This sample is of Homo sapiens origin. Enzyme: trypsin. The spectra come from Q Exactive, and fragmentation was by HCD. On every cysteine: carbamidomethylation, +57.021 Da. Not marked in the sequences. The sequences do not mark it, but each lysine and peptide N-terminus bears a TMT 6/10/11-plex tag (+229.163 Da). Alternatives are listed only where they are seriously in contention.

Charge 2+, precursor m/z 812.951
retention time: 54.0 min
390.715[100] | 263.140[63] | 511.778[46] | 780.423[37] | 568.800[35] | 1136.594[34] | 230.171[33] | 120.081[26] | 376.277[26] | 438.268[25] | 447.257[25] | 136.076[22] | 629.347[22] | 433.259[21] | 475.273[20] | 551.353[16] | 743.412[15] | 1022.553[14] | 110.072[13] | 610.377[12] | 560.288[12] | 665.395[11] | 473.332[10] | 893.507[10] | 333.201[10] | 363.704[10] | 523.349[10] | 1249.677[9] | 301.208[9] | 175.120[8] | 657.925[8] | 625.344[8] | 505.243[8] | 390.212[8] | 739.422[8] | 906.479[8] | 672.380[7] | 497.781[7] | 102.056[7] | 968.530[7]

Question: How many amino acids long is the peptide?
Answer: Residues: 12.

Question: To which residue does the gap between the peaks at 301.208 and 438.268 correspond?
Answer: The gap equals 137.060 and corresponds to histidine (H), which has a residue mass of 137.059.

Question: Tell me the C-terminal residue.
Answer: F, that is, phenylalanine.

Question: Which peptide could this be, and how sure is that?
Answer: AHLNDLENIIPF [confident]

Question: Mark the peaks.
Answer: 102.06 is imm E, 110.07 is imm H, 120.08 is imm F, 230.17 is intact tag, 263.14 is y2, 301.21 is b1, 438.27 is b2, 447.26 is b6^2+, 511.78 is b7^2+, 551.35 is b3, 560.29 is b8-NH3^2+, 568.80 is b8^2+, 625.34 is b9^2+, 665.40 is b4, 780.42 is b5, 893.51 is b6, 1022.55 is b7, 1136.59 is b8, 1249.68 is b9